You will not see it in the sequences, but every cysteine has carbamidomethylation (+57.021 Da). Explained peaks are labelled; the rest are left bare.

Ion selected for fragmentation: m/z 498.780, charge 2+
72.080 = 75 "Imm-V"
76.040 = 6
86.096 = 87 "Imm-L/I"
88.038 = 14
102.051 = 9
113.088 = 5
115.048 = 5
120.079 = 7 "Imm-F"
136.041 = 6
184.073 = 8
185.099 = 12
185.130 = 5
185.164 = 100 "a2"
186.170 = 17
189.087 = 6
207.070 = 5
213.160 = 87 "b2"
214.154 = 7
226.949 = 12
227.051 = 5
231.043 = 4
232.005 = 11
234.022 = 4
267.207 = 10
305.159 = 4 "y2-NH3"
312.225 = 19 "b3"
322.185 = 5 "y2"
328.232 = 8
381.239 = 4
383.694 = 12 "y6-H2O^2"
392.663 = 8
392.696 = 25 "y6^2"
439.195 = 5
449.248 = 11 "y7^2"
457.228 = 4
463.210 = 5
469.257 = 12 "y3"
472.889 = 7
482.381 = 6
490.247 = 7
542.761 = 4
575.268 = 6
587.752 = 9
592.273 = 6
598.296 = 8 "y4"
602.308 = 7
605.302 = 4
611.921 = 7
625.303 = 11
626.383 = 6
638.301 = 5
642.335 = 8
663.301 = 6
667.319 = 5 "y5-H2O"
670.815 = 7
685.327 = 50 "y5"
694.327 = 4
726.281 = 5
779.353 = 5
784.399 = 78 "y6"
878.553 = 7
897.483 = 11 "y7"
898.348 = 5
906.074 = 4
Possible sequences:
- VLVSEFFR (confidence 0.99)
Modified residues: none
Formula: C48H73N11O12
Theoretical neutral mass: 995.5440 Da
Cleavages seen: 6 of 7
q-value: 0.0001
Source protein: ABC transporter permease (rbsC2, I3R4M3)
Protein positions: 210-217
Measured neutral mass: 995.545 Da
Order taken from the database: F7-R8

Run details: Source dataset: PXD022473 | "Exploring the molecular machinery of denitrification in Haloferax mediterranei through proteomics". Derived from Haloferax mediterranei ATCC 33500. Sample details: strain: R-4 (ATCC 33500); material: membrane fraction (detergent micelles); genotype: wild type; treatment: anaerobic with 50 mM nitrate (denitrifying); time: 6 days anaerobic incubation; medium: 20% salt water with 0.5% yeast extract; extract: Triton X-100 solubilised membrane proteins; method: reversed-phase peptide LC, positive ESI QTOF, Auto MS/MS. The enzyme used for digestion was trypsin. For these spectra the fragmentation method was CID.